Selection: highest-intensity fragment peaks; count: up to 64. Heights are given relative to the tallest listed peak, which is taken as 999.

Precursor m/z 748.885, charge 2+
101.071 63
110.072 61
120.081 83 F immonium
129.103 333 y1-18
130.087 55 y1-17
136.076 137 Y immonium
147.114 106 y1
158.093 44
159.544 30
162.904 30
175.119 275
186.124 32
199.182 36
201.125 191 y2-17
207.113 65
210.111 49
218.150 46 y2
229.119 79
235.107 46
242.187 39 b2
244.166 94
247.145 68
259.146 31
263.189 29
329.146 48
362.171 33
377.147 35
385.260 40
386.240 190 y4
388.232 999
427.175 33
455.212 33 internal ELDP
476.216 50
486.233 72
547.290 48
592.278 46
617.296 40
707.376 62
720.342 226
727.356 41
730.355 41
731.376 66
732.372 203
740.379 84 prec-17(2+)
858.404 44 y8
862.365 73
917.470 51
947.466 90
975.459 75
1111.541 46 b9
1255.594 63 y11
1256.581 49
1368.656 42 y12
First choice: KIYSFDELDPAAK
Est. probability: 99%
PTMs: none | Elemental formula: C69H105N15O22 | Monoisotopic mass: 1495.7559 Da | Share of listed intensity explained: 30% | Cleavages seen: 6 of 12 | Neutral mass: 1495.755 Da | Order taken from the database: Y3-F5, D6-D9, P10-A11

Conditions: Origin (species): Saccharomyces cerevisiae. Sample conditions: material: mitochondria; genotype: wild type; method: Orbitrap Exploris 480, DDA positive mode. Digestion protease: trypsin. The method of fragmentation was HCD.